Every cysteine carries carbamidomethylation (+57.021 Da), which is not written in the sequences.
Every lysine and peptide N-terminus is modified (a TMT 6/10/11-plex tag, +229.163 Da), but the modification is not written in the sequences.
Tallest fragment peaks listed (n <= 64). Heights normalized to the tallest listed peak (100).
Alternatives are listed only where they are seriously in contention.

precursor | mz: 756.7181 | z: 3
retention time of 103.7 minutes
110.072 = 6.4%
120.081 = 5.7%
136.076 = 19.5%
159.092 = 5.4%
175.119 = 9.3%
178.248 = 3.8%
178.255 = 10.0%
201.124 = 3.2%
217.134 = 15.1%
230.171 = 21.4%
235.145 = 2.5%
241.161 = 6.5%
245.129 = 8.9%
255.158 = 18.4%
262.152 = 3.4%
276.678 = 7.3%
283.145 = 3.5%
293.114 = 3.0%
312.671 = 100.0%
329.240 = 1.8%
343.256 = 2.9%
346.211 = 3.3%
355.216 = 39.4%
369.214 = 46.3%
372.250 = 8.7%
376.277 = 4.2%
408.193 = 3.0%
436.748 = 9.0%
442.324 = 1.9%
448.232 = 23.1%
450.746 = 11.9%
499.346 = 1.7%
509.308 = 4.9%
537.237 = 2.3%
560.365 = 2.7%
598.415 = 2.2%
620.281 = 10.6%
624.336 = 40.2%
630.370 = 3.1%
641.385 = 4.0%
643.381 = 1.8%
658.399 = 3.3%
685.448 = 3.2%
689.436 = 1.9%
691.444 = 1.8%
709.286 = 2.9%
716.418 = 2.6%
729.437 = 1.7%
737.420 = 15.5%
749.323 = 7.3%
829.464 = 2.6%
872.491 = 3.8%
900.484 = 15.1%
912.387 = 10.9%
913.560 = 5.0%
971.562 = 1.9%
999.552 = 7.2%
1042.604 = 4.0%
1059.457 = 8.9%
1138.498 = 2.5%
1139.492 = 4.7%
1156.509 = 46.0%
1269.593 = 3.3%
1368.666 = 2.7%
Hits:
- AAHDIYVIPFYEGDWSR: 99%
Chemical formula: C104[13C]4H151N24[15N]O29
Calculated monoisotopic mass: 2267.1214 Da
Precursor mass error: +4.9 ppm
Share of listed intensity explained: 76%
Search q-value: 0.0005
What each peak is: {"imm H": 110.072, "imm F": 120.081, "imm Y": 136.076, "imm W": 159.092, "y1": 175.119, "whole tag": 230.171, "y2-NH3": 245.129, "b3++": 255.158, "y2": 262.152, "internal YE": 293.114, "b4++": 312.671, "b5++": 369.214, "b2": 372.250, "internal PFY": 408.193, "y3": 448.232, "b6++": 450.746, "b3": 509.308, "internal PFYE": 537.237, "y5": 620.281, "b4": 624.336, "internal PFYEGD": 709.286, "b5": 737.420, "y6": 749.323, "a6": 872.491, "b6": 900.484, "y7": 912.387, "a7": 971.562, "b7": 999.552, "y8": 1059.457, "y9-H2O": 1138.498, "y9-NH3": 1139.492, "y9": 1156.509, "y10": 1269.593, "y11": 1368.666}

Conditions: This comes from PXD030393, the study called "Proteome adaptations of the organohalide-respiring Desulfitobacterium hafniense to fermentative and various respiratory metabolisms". The material is from Desulfitobacterium hafniense DCB-2. Conditions of this sample: strain: DCB-2; material: cells; extract: OFF-Gel peptide fraction; fraction: 02. Proteins were proteolysed with trypsin. These are HCD spectra acquired on Orbitrap Fusion Lumos.